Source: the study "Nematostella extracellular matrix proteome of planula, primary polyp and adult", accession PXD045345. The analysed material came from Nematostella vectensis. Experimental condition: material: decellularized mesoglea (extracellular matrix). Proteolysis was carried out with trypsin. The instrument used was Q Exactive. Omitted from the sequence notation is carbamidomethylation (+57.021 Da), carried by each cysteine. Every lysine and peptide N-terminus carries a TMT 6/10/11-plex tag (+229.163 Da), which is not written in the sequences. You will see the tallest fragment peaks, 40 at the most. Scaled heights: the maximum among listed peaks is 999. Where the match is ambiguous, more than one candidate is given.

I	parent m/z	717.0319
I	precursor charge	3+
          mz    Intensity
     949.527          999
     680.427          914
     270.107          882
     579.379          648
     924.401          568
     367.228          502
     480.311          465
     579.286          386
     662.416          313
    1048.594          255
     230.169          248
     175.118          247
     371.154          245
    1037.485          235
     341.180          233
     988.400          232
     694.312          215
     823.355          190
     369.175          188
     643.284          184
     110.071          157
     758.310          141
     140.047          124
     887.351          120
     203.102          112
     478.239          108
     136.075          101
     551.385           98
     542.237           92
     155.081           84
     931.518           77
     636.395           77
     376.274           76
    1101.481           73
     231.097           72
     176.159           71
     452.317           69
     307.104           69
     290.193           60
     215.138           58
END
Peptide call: HIVTPGDVITEDTGYM[Oxidation]R - very strong, 99%
Modifications: oxidation on M16; Calculated mass: 2148.0724 Da; Neutral mass: 2148.074 Da; Residues the ladder does not order: P5-D7, G14-M16
Explained peaks: 110.071 [imm H] | 136.075 [imm Y] | 155.081 [internal-PG] | 175.118 [y1] | 203.102 [internal-TE-CO] | 215.138 [internal-IT] | 230.169 [intact tag] | 231.097 [internal-TE] | 270.107 [internal-PGD] | 290.193 [b3^2+] | 367.228 [b1] | 369.175 [internal-PGDV] | 371.154 [internal-TPGD] | 452.317 [a2] | 478.239 [y4-CH4SO] | 480.311 [b2] | 542.237 [y4] | 551.385 [a3] | 579.286 [y5-CH4SO] | 579.379 [b3] | 643.284 [y5] | 662.416 [b4-H2O] | 680.427 [b4] | 694.312 [y6-CH4SO] | 758.310 [y6] | 823.355 [y7-CH4SO] | 887.351 [y7] | 924.401 [y8-CH4SO] | 931.518 [b7-H2O] | 949.527 [b7] | 988.400 [y8] | 1037.485 [y9-CH4SO] | 1048.594 [b8] | 1101.481 [y9]